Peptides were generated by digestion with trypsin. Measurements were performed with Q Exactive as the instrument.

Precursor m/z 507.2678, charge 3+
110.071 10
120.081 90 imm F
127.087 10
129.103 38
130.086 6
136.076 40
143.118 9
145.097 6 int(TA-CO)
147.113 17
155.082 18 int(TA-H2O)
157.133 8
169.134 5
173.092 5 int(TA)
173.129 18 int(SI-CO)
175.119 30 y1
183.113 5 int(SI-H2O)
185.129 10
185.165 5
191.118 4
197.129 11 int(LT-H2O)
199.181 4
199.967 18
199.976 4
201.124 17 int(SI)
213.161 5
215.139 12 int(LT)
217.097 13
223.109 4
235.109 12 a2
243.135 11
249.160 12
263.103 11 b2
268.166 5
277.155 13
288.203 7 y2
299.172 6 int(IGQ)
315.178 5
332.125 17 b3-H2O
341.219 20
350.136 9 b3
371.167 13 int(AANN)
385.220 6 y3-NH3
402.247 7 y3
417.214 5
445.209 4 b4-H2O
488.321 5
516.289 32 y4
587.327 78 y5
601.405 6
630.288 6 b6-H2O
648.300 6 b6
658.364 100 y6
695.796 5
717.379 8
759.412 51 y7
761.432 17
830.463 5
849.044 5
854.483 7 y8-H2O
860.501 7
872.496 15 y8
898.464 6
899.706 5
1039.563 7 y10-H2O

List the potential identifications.
FDSIGQLTAANNLR
Assignment confidence: almost certain, 99%

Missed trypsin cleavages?
Zero.

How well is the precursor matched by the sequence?
The error is +1.7 ppm relative to the theoretical m/z of 507.2670.